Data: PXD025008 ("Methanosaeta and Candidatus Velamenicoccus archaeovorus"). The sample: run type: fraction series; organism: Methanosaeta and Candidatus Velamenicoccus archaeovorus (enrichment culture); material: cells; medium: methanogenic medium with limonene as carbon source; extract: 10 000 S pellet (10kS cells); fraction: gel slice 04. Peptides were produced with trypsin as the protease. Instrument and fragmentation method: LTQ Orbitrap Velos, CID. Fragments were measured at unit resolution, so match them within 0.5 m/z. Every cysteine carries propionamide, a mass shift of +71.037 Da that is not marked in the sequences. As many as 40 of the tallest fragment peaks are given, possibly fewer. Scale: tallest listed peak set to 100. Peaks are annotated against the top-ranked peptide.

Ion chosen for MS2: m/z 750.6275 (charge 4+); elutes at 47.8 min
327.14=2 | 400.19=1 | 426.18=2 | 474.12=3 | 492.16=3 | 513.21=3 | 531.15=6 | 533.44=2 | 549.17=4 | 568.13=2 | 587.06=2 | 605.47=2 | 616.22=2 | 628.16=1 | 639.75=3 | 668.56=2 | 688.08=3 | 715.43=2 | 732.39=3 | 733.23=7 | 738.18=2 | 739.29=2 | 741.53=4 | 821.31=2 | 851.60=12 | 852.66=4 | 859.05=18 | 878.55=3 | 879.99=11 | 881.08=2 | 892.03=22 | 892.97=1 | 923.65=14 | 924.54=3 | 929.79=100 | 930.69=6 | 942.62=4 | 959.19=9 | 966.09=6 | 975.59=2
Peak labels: 929.79: y27³⁺ | 892.03: y26³⁺ | 859.05: y25³⁺ | 923.65: y17²⁺ | 851.60: y15²⁺ | 879.99: y16²⁺ | 959.19: y18²⁺ | 688.08: y12²⁺ | 426.18: b4
Peptide: NVLVLEAGSSLASGPDDGNTQGEELDKKR
How sure: highly likely, 90%
Next best: none close
Formula: C124H207N37O49 | Error: -1.1 ppm | Explained intensity: 68% | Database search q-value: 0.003 | Observed mass: 2998.481 Da | Order not fixed by the main ion series: N1-V2, L5-L11, P15-D17, G18-R29